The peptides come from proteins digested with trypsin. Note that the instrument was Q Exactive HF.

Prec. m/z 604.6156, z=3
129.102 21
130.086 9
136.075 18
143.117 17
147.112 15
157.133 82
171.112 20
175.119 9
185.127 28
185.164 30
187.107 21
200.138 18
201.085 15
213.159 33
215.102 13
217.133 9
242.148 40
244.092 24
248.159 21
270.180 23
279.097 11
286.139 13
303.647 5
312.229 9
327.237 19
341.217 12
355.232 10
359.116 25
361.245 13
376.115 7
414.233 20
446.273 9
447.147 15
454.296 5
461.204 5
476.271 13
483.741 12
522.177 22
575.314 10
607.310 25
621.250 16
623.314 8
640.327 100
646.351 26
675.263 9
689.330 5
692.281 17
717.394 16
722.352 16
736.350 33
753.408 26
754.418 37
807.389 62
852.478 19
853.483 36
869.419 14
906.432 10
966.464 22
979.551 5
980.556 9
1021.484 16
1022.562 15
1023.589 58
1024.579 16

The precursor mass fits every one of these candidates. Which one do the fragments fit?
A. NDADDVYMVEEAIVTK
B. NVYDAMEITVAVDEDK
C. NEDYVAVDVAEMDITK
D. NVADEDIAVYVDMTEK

Answer: C

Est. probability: 99%
Explained peaks:
- y1-H2O, 129.102
- y1-NH3, 130.086
- immonium Y, 136.075
- y1, 147.112
- b2, 244.092
- y2, 248.159
- internal VAV, 270.180
- internal AVD, 286.139
- b3, 359.116
- y3, 361.245
- internal EMD, 376.115
- internal MDIT, 461.204
- y4, 476.271
- b4, 522.177
- y5, 607.310
- b5, 621.250
- b6-NH3, 675.263
- b6, 692.281
- y6, 736.350
- y7, 807.389
- y9, 1021.484